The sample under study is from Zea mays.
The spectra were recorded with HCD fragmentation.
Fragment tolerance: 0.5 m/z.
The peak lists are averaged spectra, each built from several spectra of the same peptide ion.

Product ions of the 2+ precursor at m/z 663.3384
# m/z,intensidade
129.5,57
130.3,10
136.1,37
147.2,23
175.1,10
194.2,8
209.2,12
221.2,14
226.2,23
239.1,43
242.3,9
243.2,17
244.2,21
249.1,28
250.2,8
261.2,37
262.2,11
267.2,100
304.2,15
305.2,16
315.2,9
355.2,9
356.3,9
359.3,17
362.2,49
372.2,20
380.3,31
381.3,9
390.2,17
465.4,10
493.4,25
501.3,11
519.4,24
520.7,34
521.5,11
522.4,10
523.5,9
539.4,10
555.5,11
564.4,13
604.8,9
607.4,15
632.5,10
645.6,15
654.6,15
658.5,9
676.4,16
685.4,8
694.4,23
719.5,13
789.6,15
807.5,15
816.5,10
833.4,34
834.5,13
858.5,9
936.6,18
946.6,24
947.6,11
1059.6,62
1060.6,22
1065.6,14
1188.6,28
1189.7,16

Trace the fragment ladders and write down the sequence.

The precursor is at m/z 663.3384, its charge is 2+, and its neutral mass is 1324.662 Da.

y ladder from the C-terminus, baseline water + proton = 19.018:
y1 147.2: +128.2 = K/Q
y2 261.2: +114.0 = N
y3 390.2: +129.0 = E
y4 519.4: +129.2 = E
y5 632.5: +113.1 = L/I
y6 719.5: +87.0 = S
y7 833.4: +113.9 = N
y8 946.6: +113.2 = L/I
y9 1059.6: +113.0 = L/I
y10 1188.6: +129.0 = E
From the last y ion up to MH+: 137.1 = H

Reading from the N-terminal end, the b series starts at a proton (1.007):
b2 267.2: +266.2 = a gap (could be C + Y, or E + H, in either order)
b3 380.3: +113.1 = L/I
b4 493.4: +113.1 = L/I
b5 607.4: +114.0 = N
b6 694.4: +87.0 = S
b7 807.5: +113.1 = L/I
b8 936.6: +129.1 = E
b9 1065.6: +129.0 = E
Last b -> MH+ - H2O (whole peptide): 242.1 = a gap (could be E + L/I, or K/Q + N, in either order)

Match = HELINSIEENK, mass (calc.) = 1324.662 Da. The mass differences alone cannot distinguish L from I or K from Q.

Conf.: secure, 99%
Peak identities: 147.2 -> y1; 261.2 -> y2; 390.2 -> y3; 519.4 -> y4; 632.5 -> y5; 719.5 -> y6; 833.4 -> y7; 946.6 -> y8; 1059.6 -> y9; 1188.6 -> y10; 267.2 -> b2; 380.3 -> b3; 493.4 -> b4; 607.4 -> b5; 694.4 -> b6; 807.5 -> b7; 936.6 -> b8; 1065.6 -> b9; 243.2 -> y2-18; 244.2 -> y2-17; 372.2 -> y3-18; 501.3 -> y4-18; 249.1 -> b2-18; 362.2 -> b3-18; 676.4 -> b6-18; 789.6 -> b7-18; 239.1 -> a2; 465.4 -> a4; 654.6 -> parent-18^2; 381.3 -> b3 13C; 834.5 -> y7 13C; 947.6 -> y8 13C; 1060.6 -> y9 13C; 1189.7 -> y10 13C